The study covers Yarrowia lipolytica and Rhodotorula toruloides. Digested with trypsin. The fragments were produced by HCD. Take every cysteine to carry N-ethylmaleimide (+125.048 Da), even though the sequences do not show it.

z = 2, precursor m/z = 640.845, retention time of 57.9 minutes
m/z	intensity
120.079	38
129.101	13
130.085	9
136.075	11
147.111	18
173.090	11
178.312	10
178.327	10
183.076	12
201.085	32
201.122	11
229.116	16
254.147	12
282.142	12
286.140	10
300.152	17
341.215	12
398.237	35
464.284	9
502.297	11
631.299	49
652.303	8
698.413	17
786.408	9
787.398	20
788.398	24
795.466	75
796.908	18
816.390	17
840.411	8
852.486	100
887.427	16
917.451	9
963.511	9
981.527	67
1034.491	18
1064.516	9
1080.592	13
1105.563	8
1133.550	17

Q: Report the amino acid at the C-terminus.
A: R, that is, arginine.

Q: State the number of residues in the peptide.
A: 12 amino acid residues.

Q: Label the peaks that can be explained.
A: 502.297 [y4], 698.413 [y6 +PV], 795.466 [y7 +P], 398.237 [y7 2+], 852.486 [y8 +G], 981.527 [y9 +E], 1080.592 [y10 +V], 201.085 [b2 +EA], 300.152 [b3 +V], 963.511 [y9-H2O], 183.076 [b2-H2O], 282.142 [b3-H2O], 173.090 [a2], 201.122 [internal-VE-CO], 229.116 [internal-VE], 286.140 [internal-VEG]

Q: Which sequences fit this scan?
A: EAVEGPPVDVLR
Confidence in the match: 99%

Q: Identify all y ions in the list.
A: y4, y6, y7, y8, y9 and y10.

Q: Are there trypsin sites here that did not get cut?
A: There are none.

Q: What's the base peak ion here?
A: m/z 852.486 is identified as y8, representing the last 8 residues (GPPVDVLR), charge 1+.